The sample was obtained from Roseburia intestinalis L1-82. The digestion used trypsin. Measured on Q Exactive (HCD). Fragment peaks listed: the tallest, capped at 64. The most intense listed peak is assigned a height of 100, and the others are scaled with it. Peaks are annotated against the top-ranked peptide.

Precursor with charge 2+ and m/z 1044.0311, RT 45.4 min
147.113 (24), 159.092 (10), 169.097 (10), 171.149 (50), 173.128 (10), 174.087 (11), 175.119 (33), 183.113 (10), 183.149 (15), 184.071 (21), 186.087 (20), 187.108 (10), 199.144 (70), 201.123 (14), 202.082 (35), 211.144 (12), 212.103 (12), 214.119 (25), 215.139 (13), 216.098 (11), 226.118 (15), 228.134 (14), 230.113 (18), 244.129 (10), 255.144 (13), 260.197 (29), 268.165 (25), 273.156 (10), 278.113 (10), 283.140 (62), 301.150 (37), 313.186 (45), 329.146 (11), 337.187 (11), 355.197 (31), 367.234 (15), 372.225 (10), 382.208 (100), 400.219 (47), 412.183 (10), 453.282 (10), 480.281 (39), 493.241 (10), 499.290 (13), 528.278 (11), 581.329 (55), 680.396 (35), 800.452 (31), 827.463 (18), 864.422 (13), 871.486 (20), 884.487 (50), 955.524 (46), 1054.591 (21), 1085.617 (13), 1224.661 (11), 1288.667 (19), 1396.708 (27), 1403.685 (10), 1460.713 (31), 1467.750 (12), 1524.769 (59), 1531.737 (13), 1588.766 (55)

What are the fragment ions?
y1 +K (147.113), y2 +L (260.197), y4 +GY (480.281), y5 +T (581.329), y6 +V (680.396), y7 +F (827.463), y8 +G (884.487), y9 +A (955.524), y10 +V (1054.591), y12 +SM[Oxidation] (1288.667), y13 +D (1403.685), y14 +G (1460.713), y15 +A (1531.737), y16 +G (1588.766), b2 +VV (199.144), b3 +N (313.186), b4 +S (400.219), b5 +V (499.290), y12-CH4SO (1224.661), y14-CH4SO (1396.708), y15-CH4SO (1467.750), y16-CH4SO (1524.769), b4-H2O (382.208), a2 (171.149), a4 (372.225), int(SV-H2O) (169.097), int(VT-CO) (173.128), int(NS-CO) (174.087), int(VT-H2O) (183.113), int(NS-H2O) (184.071), int(GAG) (186.087), int(SV) (187.108), int(VT) (201.123), int(NS) (202.082), int(VN) (214.119), int(SVG-H2O) (226.118), int(VGA) (228.134), int(SVG) (244.129), int(VNS-H2O) (283.140), int(VNS) (301.150)

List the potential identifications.
VVNSVGAGDSM[Oxidation]VAGFVTGYLK, probability 0.99

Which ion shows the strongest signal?
The identity of the m/z 382.208 peak is b4-H2O: the first 4 residues (VVNS), charge 1+ after loss of water.

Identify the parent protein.
Tagatose-6-phosphate kinase (lacC, A0AAQ2Z8I7), residues 243 to 263 (other genes whose proteins hold it: 1).

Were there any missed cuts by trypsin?
None were missed.